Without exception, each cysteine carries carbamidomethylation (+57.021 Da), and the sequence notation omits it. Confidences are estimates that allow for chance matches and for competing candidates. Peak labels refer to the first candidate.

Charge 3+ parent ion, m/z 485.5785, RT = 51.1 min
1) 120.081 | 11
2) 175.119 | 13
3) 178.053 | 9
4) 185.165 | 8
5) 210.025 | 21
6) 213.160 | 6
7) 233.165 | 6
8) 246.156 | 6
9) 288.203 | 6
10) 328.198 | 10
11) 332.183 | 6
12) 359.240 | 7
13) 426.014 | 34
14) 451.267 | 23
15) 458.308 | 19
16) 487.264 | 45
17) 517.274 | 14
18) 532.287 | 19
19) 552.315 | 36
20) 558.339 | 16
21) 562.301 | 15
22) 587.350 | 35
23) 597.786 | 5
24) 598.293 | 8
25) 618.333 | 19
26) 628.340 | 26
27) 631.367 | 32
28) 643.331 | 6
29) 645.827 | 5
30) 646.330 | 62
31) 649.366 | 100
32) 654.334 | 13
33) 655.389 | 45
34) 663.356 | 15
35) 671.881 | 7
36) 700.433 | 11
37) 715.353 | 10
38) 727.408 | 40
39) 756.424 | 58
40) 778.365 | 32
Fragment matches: y_1 +R 175.119; y_2 +L 288.203; y_3 +Y 451.267; y_4 +T 552.315; y_5 +P 649.366; y_9(2+) 597.786; y_10(2+) +L 654.334; b_4 532.287; b_5 +N 646.330; a_2 233.165; a_5 618.333; immonium F 120.081
Peptide call: FLRDNCPTYLR [0.99]
Modifications: only the fixed ones; Elemental formula: C64H99N19O18S; Calculated mass: 1453.7136 Da; Intensity explained: 36%; Cleavages seen: 9 of 10; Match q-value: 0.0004; Protein: Betaine lipid synthase (BTA1, Q6DN05); Position in protein: 537-547; Organism: Chlamydomonas reinhardtii; Measured neutral mass: 1453.714 Da; Order not shown by the fragments: R3-D4

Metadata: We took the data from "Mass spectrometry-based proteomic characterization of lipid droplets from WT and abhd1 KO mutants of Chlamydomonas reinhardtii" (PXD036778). The sample comes from Chlamydomonas reinhardtii. Digest: trypsin. MS/MS acquired on Q Exactive HF.